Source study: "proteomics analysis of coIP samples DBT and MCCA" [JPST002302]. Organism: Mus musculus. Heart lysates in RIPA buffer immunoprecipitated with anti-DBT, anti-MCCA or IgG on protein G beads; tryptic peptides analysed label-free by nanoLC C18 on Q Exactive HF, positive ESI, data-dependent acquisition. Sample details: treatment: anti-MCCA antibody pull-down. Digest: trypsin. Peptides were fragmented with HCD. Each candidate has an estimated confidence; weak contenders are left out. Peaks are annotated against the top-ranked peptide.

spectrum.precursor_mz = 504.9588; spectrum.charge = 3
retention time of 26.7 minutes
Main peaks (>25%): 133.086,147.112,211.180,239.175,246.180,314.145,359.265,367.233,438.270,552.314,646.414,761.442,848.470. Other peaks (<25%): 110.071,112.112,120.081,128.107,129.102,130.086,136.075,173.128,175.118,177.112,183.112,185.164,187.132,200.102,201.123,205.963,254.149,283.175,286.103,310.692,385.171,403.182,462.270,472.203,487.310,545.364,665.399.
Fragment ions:
* 147.112 = y1
* 246.180 = y2
* 359.265 = y3
* 545.364 = y5
* 646.414 = y6
* 761.442 = y7
* 848.470 = y8
* 239.175 = b2
* 367.233 = b3
* 438.270 = b4
* 552.314 = b5
* 665.399 = b6
* 129.102 = y1-H2O
* 130.086 = y1-NH3
* 211.180 = a2
* 173.128 = int. IS-CO
* 183.112 = int. IS-H2O
* 200.102 = int. QA
* 201.123 = int. IS
* 314.145 = int. QAN
* 403.182 = int. DTSV
Peptide: (+26)-VLQANISDTSVIVK
How sure: 0.90
Mods: an acetaldehyde adduct on the N-terminus; Calculated monoisotopic mass: 1511.8559 Da; Matched intensity: 68%; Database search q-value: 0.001; Measured neutral mass: 1511.855 Da; Stretches of unproven order: V1-L2, S10-V11